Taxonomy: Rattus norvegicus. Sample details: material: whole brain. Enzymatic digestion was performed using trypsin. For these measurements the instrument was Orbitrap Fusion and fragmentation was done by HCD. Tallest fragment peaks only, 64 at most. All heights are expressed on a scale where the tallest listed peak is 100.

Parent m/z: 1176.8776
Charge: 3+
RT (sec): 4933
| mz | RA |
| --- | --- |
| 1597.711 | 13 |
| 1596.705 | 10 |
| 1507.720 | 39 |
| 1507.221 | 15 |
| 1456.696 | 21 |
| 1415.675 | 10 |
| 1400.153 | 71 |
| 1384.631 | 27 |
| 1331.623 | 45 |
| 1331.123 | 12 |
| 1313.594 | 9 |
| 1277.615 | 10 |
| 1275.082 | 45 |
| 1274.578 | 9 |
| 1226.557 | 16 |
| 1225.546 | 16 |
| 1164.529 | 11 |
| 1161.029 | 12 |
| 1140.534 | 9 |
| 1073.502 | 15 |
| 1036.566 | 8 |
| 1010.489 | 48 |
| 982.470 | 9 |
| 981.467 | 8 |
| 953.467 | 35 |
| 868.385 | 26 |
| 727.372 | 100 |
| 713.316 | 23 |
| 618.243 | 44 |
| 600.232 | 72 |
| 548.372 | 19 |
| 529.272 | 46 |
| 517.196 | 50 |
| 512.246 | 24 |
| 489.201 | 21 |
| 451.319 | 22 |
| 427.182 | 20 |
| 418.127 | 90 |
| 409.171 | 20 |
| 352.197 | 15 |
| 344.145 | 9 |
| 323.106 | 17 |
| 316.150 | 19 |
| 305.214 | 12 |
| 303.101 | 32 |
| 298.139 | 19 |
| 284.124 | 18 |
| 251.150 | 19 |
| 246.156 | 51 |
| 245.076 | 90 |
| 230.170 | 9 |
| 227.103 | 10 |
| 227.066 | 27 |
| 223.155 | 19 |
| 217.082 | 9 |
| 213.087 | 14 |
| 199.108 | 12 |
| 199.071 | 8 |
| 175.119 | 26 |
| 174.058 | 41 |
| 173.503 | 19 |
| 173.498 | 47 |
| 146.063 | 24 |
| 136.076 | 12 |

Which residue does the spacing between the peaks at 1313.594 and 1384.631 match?
For a gap of 71.037, the match is alanine (A), with residue mass 71.037.

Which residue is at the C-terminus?
R = arginine.

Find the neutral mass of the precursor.
Neutral mass: 3527.611 Da; formula: (m/z − 1.00728) × 3.

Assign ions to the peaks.
175.119 y1; 246.156 y2; 529.272 y5; 727.372 y7; 953.467 y9; 1010.489 y10; 1226.557 y12; 1313.594 y13; 1384.631 y14; 1596.705 y16; 1274.578 y24++; 1331.123 y25++; 174.058 b1; 303.101 b2; 418.127 b3; 517.196 b4; 618.243 b5; 868.385 b7; 981.467 b8; 512.246 y5-NH3; 600.232 b5-H2O; 713.316 b6-H2O; 146.063 a1; 489.201 a4; 199.071 SE-H2O internal; 199.108 PT internal; 213.087 PD internal; 217.082 SE internal; 223.155 LH-CO internal; 227.066 ED-H2O internal; 227.103 PE internal; 245.076 ED internal; 251.150 LH internal; 284.124 PDA internal; 298.139 DVT-H2O internal; 316.150 DVT internal; 344.145 EDV internal; 352.197 TLH internal; 136.076 imm(Y); 982.470 b8 isotope; 1597.711 y16 isotope

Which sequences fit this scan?
[+42.0106]-MEDVTLHIVERPYSGYPDASSEGPEPTPGEAR
Posterior probability: 99%

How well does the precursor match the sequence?
Calculation gives m/z 1176.8790, hence an error of -1.2 ppm.